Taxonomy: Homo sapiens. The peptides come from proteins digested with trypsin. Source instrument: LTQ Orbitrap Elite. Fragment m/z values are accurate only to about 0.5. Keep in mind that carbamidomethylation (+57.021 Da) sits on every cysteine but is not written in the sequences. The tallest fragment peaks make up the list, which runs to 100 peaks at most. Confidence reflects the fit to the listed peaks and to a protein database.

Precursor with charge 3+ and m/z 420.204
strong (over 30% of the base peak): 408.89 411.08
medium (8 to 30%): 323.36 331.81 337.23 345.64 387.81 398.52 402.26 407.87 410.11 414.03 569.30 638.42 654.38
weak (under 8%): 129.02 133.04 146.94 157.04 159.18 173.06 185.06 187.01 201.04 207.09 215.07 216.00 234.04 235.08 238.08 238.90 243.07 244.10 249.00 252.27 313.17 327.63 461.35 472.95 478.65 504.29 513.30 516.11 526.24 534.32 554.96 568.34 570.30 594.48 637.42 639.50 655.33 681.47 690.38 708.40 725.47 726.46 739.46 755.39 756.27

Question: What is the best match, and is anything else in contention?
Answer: {"K[+4.0251]ENQWCEEK[+4.0251]": "highly likely"}

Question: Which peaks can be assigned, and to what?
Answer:
ion	m/z
y3	408.89
y4	569.30
b5++	345.64
b4	504.29
imm(W)	159.18
y4 M+1	570.30
y5	755.39
y5 M+1	756.27

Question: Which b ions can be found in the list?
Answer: b4 and b5.

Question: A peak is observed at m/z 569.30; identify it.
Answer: m/z 569.30 is due to y4, that is, the last 4 residues (CEEK), charge 1+.

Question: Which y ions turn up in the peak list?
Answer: y3, y4 and y5.